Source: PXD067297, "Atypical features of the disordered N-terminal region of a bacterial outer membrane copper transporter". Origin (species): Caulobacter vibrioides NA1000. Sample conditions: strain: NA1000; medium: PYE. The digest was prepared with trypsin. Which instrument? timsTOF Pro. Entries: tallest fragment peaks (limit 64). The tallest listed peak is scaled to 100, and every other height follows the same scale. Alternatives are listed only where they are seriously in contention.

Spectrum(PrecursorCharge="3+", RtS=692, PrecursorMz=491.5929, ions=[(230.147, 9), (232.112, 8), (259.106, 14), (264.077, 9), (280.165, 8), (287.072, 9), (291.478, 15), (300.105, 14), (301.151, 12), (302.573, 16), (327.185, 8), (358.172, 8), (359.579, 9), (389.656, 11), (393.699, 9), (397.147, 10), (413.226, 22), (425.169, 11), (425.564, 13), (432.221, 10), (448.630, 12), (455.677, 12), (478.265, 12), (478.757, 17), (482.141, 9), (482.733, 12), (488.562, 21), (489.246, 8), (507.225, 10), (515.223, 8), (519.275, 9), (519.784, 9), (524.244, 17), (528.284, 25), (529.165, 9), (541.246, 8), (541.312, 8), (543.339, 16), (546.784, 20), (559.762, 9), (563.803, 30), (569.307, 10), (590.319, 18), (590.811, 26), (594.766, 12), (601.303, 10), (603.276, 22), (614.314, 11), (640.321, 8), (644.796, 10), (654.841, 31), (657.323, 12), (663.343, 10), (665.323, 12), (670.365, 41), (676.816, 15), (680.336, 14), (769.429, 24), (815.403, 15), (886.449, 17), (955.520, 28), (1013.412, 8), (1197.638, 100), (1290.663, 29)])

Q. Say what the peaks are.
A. 259.106 is b2-NH3, 301.151 is internal AATG, 358.172 is internal ATGQ, 413.226 is y3, 519.275 is y9-H2O++, 528.284 is y9++, 541.312 is y4, 563.803 is y10++, 590.319 is y11-H2O++, 590.811 is y11-NH3++, 654.841 is y12-NH3++, 663.343 is y12++, 670.365 is y5, 769.429 is y6, 1197.638 is y11

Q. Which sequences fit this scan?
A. FQAATGQVEKTHR - confident

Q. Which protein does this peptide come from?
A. Large ribosomal subunit protein uL29 (rpmC, B8H4E2), residues 30 to 42.

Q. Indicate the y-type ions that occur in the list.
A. y3, y4, y5, y6, y9, y10, y11 and y12.

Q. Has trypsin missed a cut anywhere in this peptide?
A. Missed cleavage count: 1; located after K10.